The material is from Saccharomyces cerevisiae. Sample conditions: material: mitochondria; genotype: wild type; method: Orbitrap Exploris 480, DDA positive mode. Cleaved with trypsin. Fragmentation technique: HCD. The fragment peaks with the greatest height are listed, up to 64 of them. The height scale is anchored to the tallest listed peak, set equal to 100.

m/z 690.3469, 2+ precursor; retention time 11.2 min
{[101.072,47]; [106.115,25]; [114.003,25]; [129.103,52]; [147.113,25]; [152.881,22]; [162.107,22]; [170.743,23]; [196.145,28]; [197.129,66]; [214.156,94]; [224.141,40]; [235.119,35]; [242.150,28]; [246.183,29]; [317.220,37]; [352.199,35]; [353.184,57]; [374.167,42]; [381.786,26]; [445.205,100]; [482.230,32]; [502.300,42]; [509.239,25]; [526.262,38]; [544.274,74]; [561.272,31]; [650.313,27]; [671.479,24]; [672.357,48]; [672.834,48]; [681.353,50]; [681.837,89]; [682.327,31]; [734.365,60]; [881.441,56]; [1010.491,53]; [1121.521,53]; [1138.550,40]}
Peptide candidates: {"QLQEFSENKEK": "very high, 99%"}
Modified residues: none
Formula: C59H94N16O22
Calculated monoisotopic mass: 1378.6729 Da
Matched intensity: 45%
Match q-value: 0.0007
Protein: Succinate dehydrogenase assembly factor 2, mitochondrial (SDH5, Q08230)
Neutral mass: 1378.679 Da
Assigned peaks: y1 (147.113), y6 (734.365), y7 (881.441), y8 (1010.491), y9 (1138.550), b2 (242.150), y1-H2O (129.103), y9-NH3 (1121.521), b2-H2O (224.141), b3-H2O (352.199), b3-NH3 (353.184), b4-NH3 (482.230), a1 (101.072), a2 (214.156), precursor-NH3++ (681.837)